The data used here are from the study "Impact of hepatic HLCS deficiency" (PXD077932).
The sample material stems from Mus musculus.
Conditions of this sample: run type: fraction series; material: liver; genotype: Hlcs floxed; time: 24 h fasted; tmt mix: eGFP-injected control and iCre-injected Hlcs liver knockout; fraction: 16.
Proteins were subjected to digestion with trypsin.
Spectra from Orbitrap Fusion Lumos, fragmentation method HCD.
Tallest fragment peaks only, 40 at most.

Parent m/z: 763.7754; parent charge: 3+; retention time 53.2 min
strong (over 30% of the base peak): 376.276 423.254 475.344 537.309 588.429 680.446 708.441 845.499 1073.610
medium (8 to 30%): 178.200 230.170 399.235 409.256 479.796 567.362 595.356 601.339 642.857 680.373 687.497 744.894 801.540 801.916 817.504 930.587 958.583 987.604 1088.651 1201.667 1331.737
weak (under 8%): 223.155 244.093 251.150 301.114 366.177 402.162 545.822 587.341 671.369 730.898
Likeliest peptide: LERPVIHIDQTGENVIVK(tmt) (0.99)
Mods: a TMT 6/10/11-plex tag on K18
Calculated monoisotopic mass: 2288.3055 Da
Precursor error: -0.5 ppm
Intensity explained: 94%
Cleavages seen: 14 of 17
Measured neutral mass: 2288.304 Da
Annotated peaks: [(223.155, "internal IH-CO"), (230.170, "tag ion"), (244.093, "internal DQ"), (251.150, "internal IH"), (301.114, "internal GEN"), (366.177, "internal HID"), (376.276, "y1"), (399.235, "b3"), (402.162, "internal DQTG"), (423.254, "b7++"), (475.344, "y2"), (479.796, "b8++"), (537.309, "b9++"), (567.362, "a5"), (588.429, "y3"), (595.356, "b5"), (601.339, "b10++"), (642.857, "b11-H2O++"), (671.369, "b12-H2O++"), (680.373, "b12++"), (680.446, "a6"), (687.497, "y4"), (708.441, "b6"), (744.894, "b13++"), (801.540, "y5"), (801.916, "b14++"), (817.504, "a7"), (845.499, "b7"), (930.587, "y6"), (958.583, "b8"), (987.604, "y7"), (1073.610, "b9"), (1088.651, "y8"), (1201.667, "b10"), (1331.737, "y10")]